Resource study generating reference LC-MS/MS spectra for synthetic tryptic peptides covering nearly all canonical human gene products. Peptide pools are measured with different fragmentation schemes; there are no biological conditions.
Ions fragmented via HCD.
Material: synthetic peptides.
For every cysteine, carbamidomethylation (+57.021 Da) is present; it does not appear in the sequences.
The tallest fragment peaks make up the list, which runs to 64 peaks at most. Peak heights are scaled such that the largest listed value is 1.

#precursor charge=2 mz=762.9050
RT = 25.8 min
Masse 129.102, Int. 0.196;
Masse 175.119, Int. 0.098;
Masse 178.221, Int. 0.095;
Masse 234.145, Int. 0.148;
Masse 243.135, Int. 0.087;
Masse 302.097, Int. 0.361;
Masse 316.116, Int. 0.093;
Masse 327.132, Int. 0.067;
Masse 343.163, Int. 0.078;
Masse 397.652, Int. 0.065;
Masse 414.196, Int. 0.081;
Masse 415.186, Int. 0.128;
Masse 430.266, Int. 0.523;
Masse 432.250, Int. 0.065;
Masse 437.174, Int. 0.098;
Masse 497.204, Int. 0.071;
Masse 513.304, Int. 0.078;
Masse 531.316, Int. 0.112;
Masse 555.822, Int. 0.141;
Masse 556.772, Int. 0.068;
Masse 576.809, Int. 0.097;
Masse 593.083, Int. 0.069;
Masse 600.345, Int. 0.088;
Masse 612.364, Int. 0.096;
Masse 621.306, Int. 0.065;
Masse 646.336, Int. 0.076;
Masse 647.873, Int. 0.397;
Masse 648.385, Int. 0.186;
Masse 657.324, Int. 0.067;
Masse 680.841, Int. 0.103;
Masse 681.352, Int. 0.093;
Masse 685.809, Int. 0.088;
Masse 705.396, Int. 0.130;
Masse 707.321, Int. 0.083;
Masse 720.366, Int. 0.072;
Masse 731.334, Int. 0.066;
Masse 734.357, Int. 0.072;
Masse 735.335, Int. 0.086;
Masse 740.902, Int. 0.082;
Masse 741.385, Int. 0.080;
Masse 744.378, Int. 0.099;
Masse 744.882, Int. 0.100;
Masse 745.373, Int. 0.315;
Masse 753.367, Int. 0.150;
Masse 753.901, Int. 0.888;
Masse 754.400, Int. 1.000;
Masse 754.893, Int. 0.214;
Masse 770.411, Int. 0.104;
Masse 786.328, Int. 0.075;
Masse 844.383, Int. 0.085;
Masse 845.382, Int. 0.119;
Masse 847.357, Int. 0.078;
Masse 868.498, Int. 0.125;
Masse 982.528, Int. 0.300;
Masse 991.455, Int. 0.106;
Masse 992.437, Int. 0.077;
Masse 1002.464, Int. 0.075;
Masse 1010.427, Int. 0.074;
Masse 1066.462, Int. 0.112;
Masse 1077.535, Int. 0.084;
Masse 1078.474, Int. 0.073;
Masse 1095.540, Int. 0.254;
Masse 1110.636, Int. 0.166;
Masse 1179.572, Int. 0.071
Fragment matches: 234.145 is y2 +SK, 430.266 is y4 +PV, 531.316 is y5 +T, 868.498 is y8 +LSH, 982.528 is y9 +N, 1110.636 is y10 +K, 555.822 is y10^2, 612.364 is y11^2 +L, 647.873 is y12^2 +A, 705.396 is y13^2 +D, 302.097 is b3 +DDA, 415.186 is b4 +L, 657.324 is b6 +KN, 770.411 is b7 +L, 1095.540 is b10 +SHT, 646.336 is b12^2 +PV, 129.102 is y1-H2O, 513.304 is y5-H2O, 753.367 is b7-NH3, 1077.535 is b10-H2O, 680.841 is b13-H2O^2, 753.901 is prec-H2O^2, 754.400 is prec-NH3^2
Ranked matches: {"DDALKNLSHTPVSK": 0.99}
Molecular formula: C65H109N19O23
Mass error: +0.7 ppm
Bonds covered: 10 of 13
Observed mass: 1523.795 Da
Residues the ladder does not order: S8-H9, P11-V12, S13-K14